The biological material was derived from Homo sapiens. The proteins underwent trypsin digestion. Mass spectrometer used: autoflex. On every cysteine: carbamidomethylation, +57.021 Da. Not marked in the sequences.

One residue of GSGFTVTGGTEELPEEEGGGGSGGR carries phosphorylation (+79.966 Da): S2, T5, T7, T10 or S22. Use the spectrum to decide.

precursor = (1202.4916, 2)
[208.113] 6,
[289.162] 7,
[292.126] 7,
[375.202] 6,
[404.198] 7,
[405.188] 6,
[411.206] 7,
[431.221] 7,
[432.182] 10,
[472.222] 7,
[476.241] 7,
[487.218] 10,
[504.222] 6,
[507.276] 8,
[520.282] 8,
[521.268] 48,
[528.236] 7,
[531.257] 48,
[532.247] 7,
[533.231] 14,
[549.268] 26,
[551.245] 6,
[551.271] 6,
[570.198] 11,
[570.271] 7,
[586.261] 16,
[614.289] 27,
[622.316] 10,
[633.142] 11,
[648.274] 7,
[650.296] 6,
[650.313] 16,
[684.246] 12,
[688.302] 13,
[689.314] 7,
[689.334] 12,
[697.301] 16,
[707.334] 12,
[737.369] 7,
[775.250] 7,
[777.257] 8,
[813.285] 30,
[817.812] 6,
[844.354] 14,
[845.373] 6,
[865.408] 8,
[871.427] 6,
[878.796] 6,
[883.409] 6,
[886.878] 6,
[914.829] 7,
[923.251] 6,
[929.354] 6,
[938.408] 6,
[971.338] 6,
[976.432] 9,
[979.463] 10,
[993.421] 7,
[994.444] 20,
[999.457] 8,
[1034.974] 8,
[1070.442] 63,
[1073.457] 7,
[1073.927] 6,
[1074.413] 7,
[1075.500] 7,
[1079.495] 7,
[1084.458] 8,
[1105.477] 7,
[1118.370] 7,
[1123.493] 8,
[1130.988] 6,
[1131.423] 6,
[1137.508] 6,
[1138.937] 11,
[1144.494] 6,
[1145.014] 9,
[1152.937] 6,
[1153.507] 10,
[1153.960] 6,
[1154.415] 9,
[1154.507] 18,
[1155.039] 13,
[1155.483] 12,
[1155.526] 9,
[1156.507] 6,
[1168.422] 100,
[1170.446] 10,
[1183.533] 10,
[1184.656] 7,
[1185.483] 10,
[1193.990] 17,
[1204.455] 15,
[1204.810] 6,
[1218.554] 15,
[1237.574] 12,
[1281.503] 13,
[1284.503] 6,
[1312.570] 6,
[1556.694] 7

y9 at 813.285, b11 at 994.444 and y12 at 1168.422 will fit S22 but will not fit T10. Compatible with y9 at 813.285, b11 at 994.444 and y12 at 1168.422: S22. Not compatible: T7. The ion evidence from b6 at 549.268, y9 at 813.285 and y12 at 1168.422 matches a modified S22 and not a modification on T5. S22 is the site: GSGFTVTGGTEELPEEEGGGGS(+79.97)GGR.

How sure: secure, 99%
Peaks accounted for: 289.162 is y3, 570.198 is y6, 684.246 is y8, 813.285 is y9, 1168.422 is y12, 1281.503 is y13, 549.268 is b6, 650.313 is b7, 707.334 is b8, 865.408 is b10, 994.444 is b11, 1123.493 is b12, 472.222 is y6-98, 586.261 is y8-98, 844.354 is y10-98, 1070.442 is y12-98, 1183.533 is y13-98, 1312.570 is y14-98, 432.182 is b5-18, 531.257 is b6-18, 689.334 is b8-18, 976.432 is b11-18, 1105.477 is b12-18, 1218.554 is b13-18, 521.268 is a6, 622.316 is a7, 1153.507 is precursor-98^2, 1193.990 is precursor-17^2, 292.126 is internal SGF